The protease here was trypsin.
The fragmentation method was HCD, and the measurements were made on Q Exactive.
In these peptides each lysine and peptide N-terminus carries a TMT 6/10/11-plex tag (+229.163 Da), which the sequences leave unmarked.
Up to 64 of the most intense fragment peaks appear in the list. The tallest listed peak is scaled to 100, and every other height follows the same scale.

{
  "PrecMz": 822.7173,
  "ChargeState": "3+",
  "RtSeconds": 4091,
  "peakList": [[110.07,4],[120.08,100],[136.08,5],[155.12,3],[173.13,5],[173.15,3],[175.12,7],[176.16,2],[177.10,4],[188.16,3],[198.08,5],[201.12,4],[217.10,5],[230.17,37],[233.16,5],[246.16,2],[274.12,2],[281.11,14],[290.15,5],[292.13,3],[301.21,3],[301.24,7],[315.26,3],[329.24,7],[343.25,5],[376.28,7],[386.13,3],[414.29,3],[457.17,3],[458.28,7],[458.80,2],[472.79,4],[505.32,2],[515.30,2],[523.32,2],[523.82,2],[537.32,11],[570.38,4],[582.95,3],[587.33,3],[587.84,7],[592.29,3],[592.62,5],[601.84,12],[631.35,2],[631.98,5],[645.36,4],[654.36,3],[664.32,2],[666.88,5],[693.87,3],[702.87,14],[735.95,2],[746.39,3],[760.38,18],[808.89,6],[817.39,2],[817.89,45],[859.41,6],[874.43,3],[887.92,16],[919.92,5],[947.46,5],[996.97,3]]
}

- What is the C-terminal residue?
  D (aspartate).

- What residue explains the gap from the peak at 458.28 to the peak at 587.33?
  The spacing of 129.05 matches glutamate (E), whose residue mass is 129.04.

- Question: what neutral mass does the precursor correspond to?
  2465.130 Da, the result of (m/z minus 1.00728) times 3.

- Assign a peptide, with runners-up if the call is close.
  VEEKEESDDDM(ox)GFSLFD - 0.99

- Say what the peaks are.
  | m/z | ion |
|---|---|
| 120.08 | Imm-F |
| 173.13 | int SL-CO |
| 201.12 | int SL |
| 230.17 | tag ion |
| 274.12 | int GFS-H2O |
| 281.11 | y2 |
| 292.13 | int GFS |
| 301.24 | a1 |
| 329.24 | b1 |
| 458.28 | b2 |
| 472.79 | b4²⁺ |
| 537.32 | b5²⁺ |
| 587.33 | b3 |
| 601.84 | b6²⁺ |
| 645.36 | b7²⁺ |
| 693.87 | b8-H2O²⁺ |
| 702.87 | b8²⁺ |
| 760.38 | b9²⁺ |
| 808.89 | b10-H2O²⁺ |
| 817.89 | b10²⁺ |
| 919.92 | b12²⁺ |

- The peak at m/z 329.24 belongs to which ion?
  Identity of m/z 329.24: b1 - the first residue (V), charge 1+.

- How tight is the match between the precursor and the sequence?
  Computed m/z 822.7139, giving +4.2 ppm error.

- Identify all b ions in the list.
  b1, b2, b3, b4, b5, b6, b7, b8, b9, b10 and b12.

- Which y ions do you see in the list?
  y2.